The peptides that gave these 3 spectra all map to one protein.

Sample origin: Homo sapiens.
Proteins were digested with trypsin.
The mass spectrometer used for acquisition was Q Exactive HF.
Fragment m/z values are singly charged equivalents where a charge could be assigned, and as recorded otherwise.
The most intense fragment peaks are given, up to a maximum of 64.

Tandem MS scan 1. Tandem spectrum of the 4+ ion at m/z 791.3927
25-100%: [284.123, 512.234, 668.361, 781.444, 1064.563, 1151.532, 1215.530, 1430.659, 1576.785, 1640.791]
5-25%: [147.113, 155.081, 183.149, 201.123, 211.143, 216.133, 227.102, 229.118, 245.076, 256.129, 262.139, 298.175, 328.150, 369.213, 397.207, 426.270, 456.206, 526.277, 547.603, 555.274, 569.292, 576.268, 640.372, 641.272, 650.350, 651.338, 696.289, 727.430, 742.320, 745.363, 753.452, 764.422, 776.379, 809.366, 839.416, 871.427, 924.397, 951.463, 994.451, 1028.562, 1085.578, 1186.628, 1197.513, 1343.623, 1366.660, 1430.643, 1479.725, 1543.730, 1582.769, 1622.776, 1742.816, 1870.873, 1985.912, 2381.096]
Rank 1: LPETQVLPGEIDETPLSKPGHDLASM[Oxidation]EDK - almost certain, 99%
Peak assignments: 147.113 [y1]; 155.081 [internal PG]; 183.149 [a2]; 201.123 [internal LS]; 211.143 [b2]; 216.133 [internal SK]; 227.102 [internal PE]; 229.118 [internal ID]; 245.076 [internal DE]; 262.139 [y2]; 284.123 [internal PGE]; 298.175 [internal PLS]; 328.150 [internal PET]; 397.207 [internal LPGE]; 426.270 [internal PLSK]; 456.206 [internal PETQ]; 512.234 [internal PGEID]; 547.603 [y15^3]; 555.274 [internal PETQV]; 569.292 [b5]; 650.350 [b6-18]; 651.338 [b6-17]; 668.361 [b6]; 696.289 [y6]; 753.452 [a7]; 764.422 [b7-17]; 781.444 [b7]; 809.366 [y7]; 871.427 [y16^2]; 924.397 [y8]; 1064.563 [b10]; 1151.532 [y11-64]; 1197.513 [y11-18]; 1215.530 [y11]; 1343.623 [y12]; 1366.660 [y13-64]; 1430.659 [y13]; 1543.730 [y14]; 1622.776 [y15-18]; 1640.791 [y15]; 1870.873 [y17]; 1985.912 [y18]

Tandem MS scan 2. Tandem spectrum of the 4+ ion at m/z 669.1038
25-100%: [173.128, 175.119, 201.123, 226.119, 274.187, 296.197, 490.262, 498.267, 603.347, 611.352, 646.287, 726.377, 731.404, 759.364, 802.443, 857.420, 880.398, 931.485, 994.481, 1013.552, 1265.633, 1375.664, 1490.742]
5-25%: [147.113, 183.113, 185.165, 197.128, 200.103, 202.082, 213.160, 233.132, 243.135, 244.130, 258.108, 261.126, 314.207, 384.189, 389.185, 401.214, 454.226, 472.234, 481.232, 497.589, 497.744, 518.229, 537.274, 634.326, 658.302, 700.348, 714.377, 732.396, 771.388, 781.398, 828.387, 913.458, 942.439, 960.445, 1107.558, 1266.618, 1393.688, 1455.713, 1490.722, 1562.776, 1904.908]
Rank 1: LSLVLDKDEVAPQSAIHMDLPPER - almost certain, 99%
Peak assignments: 173.128 [a2]; 175.119 [y1]; 183.113 [b2-18]; 185.165 [internal LV-28]; 201.123 [b2]; 213.160 [internal LV]; 226.119 [internal PQ]; 244.130 [internal DK]; 296.197 [b3-18]; 314.207 [b3]; 384.189 [y3-17]; 401.214 [y3]; 497.589 [y13^3]; 497.744 [y8^2]; 498.267 [y4]; 611.352 [y5]; 726.377 [y6]; 781.398 [y14^2]; 857.420 [y7]; 994.481 [y8]; 1013.552 [b9]; 1107.558 [y9]; 1265.633 [y11]; 1375.664 [y12-18]; 1393.688 [y12]; 1490.742 [y13]; 1904.908 [y17]

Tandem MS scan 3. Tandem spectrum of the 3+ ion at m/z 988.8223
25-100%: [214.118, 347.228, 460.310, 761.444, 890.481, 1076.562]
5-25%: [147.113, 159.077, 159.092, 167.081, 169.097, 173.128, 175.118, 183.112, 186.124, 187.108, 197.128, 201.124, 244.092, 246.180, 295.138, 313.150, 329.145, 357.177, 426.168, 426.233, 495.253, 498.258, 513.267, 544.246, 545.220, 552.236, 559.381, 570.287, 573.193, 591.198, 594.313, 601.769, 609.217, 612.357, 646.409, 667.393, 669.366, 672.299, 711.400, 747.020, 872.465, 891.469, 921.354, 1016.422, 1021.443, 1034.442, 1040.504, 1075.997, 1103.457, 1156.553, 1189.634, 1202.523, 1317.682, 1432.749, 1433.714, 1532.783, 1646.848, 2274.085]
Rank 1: ASSTDM[Oxidation]PSQISVVNVDQLWEDSVLTVK - almost certain, 99%
Peak assignments: 147.113 [y1]; 159.077 [b2]; 159.092 [imm. W]; 169.097 [internal SV-18]; 173.128 [internal IS-28]; 183.112 [internal IS-18]; 186.124 [internal VN-28]; 187.108 [internal SV]; 201.124 [internal IS]; 214.118 [internal VN]; 244.092 [internal DQ]; 246.180 [y2]; 295.138 [internal PSQ-18]; 313.150 [internal PSQ]; 329.145 [b4-18]; 347.228 [y3]; 357.177 [internal DQL]; 426.233 [internal PSQI]; 460.310 [y4]; 513.267 [internal PSQIS]; 545.220 [b6-64]; 559.381 [y5]; 591.198 [b6-18]; 609.217 [b6]; 646.409 [y6]; 761.444 [y7]; 872.465 [y8-18]; 890.481 [y8]; 921.354 [b9]; 1016.422 [b10-18]; 1034.442 [b10]; 1076.562 [y9]; 1103.457 [b11-18]; 1189.634 [y10]; 1202.523 [b12-18]; 1317.682 [y11]; 1432.749 [y12]

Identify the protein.
Protein AHNAK2 (AHNAK2, Q8IVF2).